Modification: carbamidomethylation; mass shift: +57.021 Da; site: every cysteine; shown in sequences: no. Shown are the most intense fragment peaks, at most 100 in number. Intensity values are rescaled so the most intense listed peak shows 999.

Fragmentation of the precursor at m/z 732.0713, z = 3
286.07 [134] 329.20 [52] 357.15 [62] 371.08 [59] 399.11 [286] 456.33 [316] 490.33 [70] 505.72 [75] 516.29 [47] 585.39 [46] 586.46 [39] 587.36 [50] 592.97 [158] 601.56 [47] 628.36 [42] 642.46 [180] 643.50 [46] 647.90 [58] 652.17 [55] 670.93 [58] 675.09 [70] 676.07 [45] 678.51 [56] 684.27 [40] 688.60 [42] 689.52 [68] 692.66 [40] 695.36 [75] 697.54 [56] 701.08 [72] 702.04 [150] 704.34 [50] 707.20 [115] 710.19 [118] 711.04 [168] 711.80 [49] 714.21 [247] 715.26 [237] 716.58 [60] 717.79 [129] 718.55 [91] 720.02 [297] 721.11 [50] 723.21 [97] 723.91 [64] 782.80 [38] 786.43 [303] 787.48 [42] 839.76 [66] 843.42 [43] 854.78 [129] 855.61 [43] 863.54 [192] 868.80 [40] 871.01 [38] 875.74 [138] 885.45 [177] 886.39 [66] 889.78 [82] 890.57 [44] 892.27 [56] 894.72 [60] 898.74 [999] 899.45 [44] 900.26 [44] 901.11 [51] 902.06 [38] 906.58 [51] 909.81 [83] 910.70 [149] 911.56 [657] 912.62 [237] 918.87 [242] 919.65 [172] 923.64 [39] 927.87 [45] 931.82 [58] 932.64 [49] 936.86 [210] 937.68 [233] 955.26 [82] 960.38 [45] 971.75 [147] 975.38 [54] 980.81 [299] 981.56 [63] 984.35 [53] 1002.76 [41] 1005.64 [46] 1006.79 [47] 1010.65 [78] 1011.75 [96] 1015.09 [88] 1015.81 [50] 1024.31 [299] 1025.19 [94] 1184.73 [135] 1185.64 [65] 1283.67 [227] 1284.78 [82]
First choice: (+43.01)-ELIPRQQFEVPVQAAIGQK 0.90
Molecular formula: C98H160N28O29
Theoretical neutral mass: 2193.1906 Da
Precursor error: +0.7 ppm
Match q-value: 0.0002
Protein: Elongation factor 4 (lepA, P37949)
Protein positions: 528-546
Neutral mass: 2193.192 Da
Residues whose order the peaks leave open: P4-E9, P11-Q13, I16-Q18
Annotation:
m/z 516.29: y5
m/z 587.36: y6
m/z 911.56: y9
m/z 456.33: y9^2+
m/z 1010.65: y10
m/z 505.72: y10^2+
m/z 898.74: y16^2+
m/z 955.26: y17^2+
m/z 1011.75: y18^2+
m/z 286.07: b2
m/z 399.11: b3
m/z 1184.73: b9
m/z 592.97: b9^2+
m/z 1283.67: b10
m/z 642.46: b10^2+
m/z 875.74: b15^2+
m/z 1024.31: b18^2+
m/z 912.62: y9 13C
m/z 1185.64: b9 13C
m/z 1284.78: b10 13C

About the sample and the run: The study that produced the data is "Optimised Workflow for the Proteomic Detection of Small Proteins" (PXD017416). The sample originates from Bacillus subtilis subsp. subtilis str. 168. Sample conditions: strain: 168 trp+; material: cells; extract: Lys-C digest; method: LTQ Orbitrap Elite, CID. Precursor fragmentation: CID. The fragment scans are low resolution (about ±0.5 m/z).